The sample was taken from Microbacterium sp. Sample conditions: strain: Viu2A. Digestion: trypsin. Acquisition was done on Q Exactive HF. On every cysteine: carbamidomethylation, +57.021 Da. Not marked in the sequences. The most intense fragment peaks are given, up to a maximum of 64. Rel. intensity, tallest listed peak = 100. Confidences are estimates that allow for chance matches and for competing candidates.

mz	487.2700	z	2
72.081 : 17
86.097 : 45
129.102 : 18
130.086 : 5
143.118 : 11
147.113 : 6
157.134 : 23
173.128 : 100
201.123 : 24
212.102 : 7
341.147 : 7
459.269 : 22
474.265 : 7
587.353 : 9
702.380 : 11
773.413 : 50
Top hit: SIADLAVER (0.99)
Molecular formula: C41H72N12O15; Error: +1.5 ppm; Bond coverage: 4 of 8; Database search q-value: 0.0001; Protein match: ATP-dependent Clp protease ATP-binding subunit ClpX (clpX, A0ACD4B9Y7); Location: 359-367; Precursor neutral mass: 972.525 Da
Explained peaks:
474.265 → y4
587.353 → y5
702.380 → y6
773.413 → y7
201.123 → b2
173.128 → a2
72.081 → Imm-V
86.097 → Imm-L/I